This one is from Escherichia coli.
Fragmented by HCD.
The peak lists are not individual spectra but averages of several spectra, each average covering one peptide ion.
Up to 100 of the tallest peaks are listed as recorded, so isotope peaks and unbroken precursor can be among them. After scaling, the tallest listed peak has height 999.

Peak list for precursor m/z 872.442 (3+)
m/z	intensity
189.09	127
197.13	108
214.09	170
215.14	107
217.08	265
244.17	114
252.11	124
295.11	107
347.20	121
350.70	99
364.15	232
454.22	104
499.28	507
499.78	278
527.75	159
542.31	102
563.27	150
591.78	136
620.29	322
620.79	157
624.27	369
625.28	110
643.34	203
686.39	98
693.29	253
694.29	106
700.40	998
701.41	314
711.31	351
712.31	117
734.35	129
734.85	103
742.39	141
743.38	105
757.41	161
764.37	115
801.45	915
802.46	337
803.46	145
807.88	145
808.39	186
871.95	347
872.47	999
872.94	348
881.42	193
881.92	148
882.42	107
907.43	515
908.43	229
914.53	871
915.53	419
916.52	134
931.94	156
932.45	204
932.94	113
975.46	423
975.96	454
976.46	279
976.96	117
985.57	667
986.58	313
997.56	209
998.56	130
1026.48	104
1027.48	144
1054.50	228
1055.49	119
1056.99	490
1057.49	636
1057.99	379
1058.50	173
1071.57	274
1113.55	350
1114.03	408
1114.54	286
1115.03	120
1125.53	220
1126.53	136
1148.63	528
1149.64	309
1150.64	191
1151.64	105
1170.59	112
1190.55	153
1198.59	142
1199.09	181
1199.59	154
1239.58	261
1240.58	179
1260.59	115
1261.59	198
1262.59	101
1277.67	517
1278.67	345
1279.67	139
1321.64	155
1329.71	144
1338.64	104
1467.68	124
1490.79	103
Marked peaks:
m/z 347.20: y3+ +ATR
m/z 700.40: y6+ +PE(me)I
m/z 350.70: y6++
m/z 801.45: y7+ +T
m/z 914.53: y8+ +I
m/z 985.57: y9+ +A
m/z 1148.63: y10+ +Y
m/z 1277.67: y11+ +E
m/z 1490.79: y14+ +GGV
m/z 252.11: b2+ +NH
m/z 624.27: b6+
m/z 711.31: b7+ +S
m/z 907.43: b9+ +PV
m/z 454.22: b9++
m/z 1054.50: b10+ +F
m/z 527.75: b10++
m/z 1125.53: b11+ +A
m/z 563.27: b11++
m/z 591.78: b12++ +G
m/z 1239.58: b13+ +G
m/z 620.29: b13++
m/z 1338.64: b14+ +V
m/z 1467.68: b15+ +E
m/z 734.35: b15++
m/z 1170.59: b23++
m/z 693.29: b7-H2O+
m/z 189.09: internal DT-CO
m/z 197.13: internal PV
m/z 215.14: internal IT
m/z 217.08: internal DT
m/z 364.15: internal EYA
m/z 620.79: b13++ 13C
m/z 625.28: b6+ 13C
m/z 694.29: b7-H2O+ 13C
m/z 701.41: y6+ 13C
m/z 712.31: b7+ 13C
m/z 734.85: b15++ 13C
m/z 802.46: y7+ 13C
m/z 803.46: y7+ 13C2
m/z 908.43: b9+ 13C
m/z 915.53: y8+ 13C
m/z 916.52: y8+ 13C2
m/z 986.58: y9+ 13C
m/z 1055.49: b10+ 13C
m/z 1126.53: b11+ 13C
m/z 1149.64: y10+ 13C
m/z 1150.64: y10+ 13C2
m/z 1151.64: y10+ 13C3
m/z 1240.58: b13+ 13C
m/z 1278.67: y11+ 13C
m/z 1279.67: y11+ 13C2
What it could be: {"NHDTGVSPVFAGGVEYAITPE(me)IATR": "99%"}
Chemical formula: C116H179N31O38; Calculated mass: 2614.3027 Da; Explained intensity: 54%; Backbone bonds with an ion: 16 of 24; Protein match: Outer membrane protein A (ompA, P0A910); Organism: Escherichia coli